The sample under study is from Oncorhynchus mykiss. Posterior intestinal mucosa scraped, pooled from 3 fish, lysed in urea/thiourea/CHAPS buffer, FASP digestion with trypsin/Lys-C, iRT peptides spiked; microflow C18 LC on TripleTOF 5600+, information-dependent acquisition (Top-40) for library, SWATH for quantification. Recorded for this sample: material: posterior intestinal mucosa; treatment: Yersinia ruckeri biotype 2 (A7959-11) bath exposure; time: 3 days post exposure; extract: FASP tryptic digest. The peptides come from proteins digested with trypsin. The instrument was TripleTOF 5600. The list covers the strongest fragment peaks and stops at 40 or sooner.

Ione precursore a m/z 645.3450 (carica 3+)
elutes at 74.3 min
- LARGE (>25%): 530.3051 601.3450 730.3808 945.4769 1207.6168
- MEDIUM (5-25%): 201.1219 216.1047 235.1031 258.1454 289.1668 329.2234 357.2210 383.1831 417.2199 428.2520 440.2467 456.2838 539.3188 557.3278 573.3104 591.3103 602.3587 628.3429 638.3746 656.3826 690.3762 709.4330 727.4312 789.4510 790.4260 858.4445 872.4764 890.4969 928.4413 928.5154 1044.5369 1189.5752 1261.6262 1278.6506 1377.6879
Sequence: TVVSGLVAYVSQEALQNR (confidence 0.99)
Calculated mass: 1933.0269 Da
Mass error: -7.1 ppm
Matched intensity: 77%
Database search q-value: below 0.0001
From protein: Tyrosine--tRNA ligase (yars1, A0A8K9X733)
Position in protein: 403-420
Taxon: Oncorhynchus mykiss
Neutral mass: 1933.013 Da
Stretches of unproven order: T1-V2, V3-L6, N17-R18
Annotated peaks: 289.1668 y2 | 417.2199 y3 | 530.3051 y4 | 601.3450 y5 | 730.3808 y6 | 858.4445 y7 | 945.4769 y8 | 1044.5369 y9 | 1207.6168 y10 | 1278.6506 y11 | 1377.6879 y12 | 201.1219 b2 | 557.3278 b6 | 727.4312 b8 | 890.4969 b9 | 928.4413 y8-NH3 | 1189.5752 y10-H2O | 1261.6262 y11-NH3 | 539.3188 b6-H2O | 638.3746 b7-H2O | 709.4330 b8-H2O | 872.4764 b9-H2O | 258.1454 internal-SGL